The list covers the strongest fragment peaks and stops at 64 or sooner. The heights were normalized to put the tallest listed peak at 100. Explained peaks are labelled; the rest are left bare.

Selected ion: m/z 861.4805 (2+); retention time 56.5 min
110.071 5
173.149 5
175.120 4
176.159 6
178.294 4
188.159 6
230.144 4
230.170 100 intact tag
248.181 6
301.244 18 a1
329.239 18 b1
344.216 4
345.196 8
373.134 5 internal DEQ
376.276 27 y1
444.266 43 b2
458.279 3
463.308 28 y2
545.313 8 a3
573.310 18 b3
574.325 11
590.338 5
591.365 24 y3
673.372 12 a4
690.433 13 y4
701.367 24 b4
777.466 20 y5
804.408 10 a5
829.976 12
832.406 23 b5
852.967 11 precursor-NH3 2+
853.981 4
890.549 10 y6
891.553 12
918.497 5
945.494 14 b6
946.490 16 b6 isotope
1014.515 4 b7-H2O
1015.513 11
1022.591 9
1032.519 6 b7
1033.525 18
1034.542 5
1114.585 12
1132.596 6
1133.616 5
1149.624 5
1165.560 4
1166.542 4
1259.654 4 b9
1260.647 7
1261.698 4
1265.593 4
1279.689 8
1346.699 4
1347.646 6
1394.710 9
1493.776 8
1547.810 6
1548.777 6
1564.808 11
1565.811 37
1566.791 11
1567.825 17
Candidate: [+229.1629]-VDEQMLSVQSK[+229.1629] (99%)
Modified residues: a TMT 6/10/11-plex tag on the N-terminus and a TMT 6/10/11-plex tag on K11
Formula: C68[13C]8H130N16[15N]2O24S
Theoretical neutral mass: 1720.9435 Da
Share of listed intensity explained: 59%
Protein: Tubulin beta-4A chain (TUBB4A, P04350)
Location: 326-336
Neutral mass: 1720.946 Da
Specificity: one end was not made by the enzyme
Residues the ladder does not order: none

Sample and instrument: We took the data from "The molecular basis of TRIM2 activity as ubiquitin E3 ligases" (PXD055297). Organisms in this study: Homo sapiens and Mus musculus. Sample conditions: method: TMT isobaric labelling, high pH reversed-phase fractionation, nanoLC-MS/MS DDA; fraction: fraction 11. The enzyme used for digestion was trypsin. How were the ions fragmented? By HCD.